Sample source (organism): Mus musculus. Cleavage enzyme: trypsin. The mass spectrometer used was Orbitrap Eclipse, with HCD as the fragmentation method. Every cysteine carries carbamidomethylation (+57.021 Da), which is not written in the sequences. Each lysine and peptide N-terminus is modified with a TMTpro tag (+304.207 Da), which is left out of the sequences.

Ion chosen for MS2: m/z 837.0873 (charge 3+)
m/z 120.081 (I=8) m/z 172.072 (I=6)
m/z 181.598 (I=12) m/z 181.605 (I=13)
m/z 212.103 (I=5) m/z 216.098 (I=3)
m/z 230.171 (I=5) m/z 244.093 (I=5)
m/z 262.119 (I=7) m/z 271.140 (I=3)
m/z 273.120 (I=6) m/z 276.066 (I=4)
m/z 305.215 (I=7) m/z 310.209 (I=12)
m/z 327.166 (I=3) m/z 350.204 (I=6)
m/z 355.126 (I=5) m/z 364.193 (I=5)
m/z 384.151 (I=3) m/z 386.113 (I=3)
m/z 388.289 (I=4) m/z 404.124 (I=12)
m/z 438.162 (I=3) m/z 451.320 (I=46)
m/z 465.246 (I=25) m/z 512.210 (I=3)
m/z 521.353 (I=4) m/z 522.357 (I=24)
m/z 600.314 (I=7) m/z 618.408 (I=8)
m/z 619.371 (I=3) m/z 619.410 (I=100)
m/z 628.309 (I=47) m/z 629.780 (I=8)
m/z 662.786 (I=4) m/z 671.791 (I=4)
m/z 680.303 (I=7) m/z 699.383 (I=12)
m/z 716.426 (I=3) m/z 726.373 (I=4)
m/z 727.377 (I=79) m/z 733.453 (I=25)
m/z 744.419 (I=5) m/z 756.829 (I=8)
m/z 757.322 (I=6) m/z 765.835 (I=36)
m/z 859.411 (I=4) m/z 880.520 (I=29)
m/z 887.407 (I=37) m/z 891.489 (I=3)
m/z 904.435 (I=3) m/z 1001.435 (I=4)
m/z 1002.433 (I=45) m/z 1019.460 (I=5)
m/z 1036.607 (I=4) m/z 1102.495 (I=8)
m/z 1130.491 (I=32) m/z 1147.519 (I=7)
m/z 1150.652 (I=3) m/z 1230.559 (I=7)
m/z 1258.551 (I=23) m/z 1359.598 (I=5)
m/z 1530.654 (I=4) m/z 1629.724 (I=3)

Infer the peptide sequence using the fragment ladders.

Taking the precursor at m/z 837.0873 with its charge of 3+, we get a neutral mass of 2508.240 Da.

Reading the y ions from the C-terminus, with water plus a proton (19.018) as the start:
y1 451.320: +432.302 = K(+304.21)
y2 522.357: +71.037 = A
y3 619.410: +97.053 = P
y4 733.453: +114.043 = N
y5 880.520: +147.067 = F
y 1036.607: +156.087 = maybe R, or G + V; order not shown
y 1150.652: +114.045 = N
Intact peptide (MH+) less the final y ion: 1358.60 = residues left unassigned

The b ladder begins at 1.007 (a proton) and is read from the N-terminus:
b1 465.246: +464.239 = C(+57.02) with the terminal +304.21
b2 628.309: +163.063 = Y
b3 727.377: +99.068 = V
b4 887.407: +160.030 = C(+57.02)
b5 1002.433: +115.026 = D
b6 1130.491: +128.058 = Q
b7 1258.551: +128.060 = Q
b8 1359.598: +101.047 = T
b10 1530.654: +171.056 = maybe G + N; order not shown
b11 1629.724: +99.070 = V

Between the cleavages of b 1530.654 and y 1036.607, by the precursor mass: 57.01 = G

Match: CYVCDQQTNGVFNPAK, calculated mass 2508.239 Da.

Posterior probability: 0.99
Peaks accounted for: 619.410 is y3, 727.377 is b3, 628.309 is b2, 451.320 is y1, 1002.433 is b5, 887.407 is b4, 1130.491 is b6, 880.520 is y5, 465.246 is b1, 733.453 is y4, 522.357 is y2, 1258.551 is b7, 404.124 is int CDQ, 310.209 is y3(2+), 699.383 is a3, 1102.495 is a6, 120.081 is immonium F, 600.314 is a2, 305.215 is intact tag, 1230.559 is a7, 262.119 is int FN, 172.072 is int NG, 273.120 is int TNG, 244.093 is int DQ, 1359.598 is b8, 212.103 is int NP, 1530.654 is b10, 276.066 is int CD, 859.411 is a4, 1036.607 is y7, 216.098 is int TN, 1150.652 is y8, 271.140 is int NGV, 1629.724 is b11, 716.426 is y4-NH3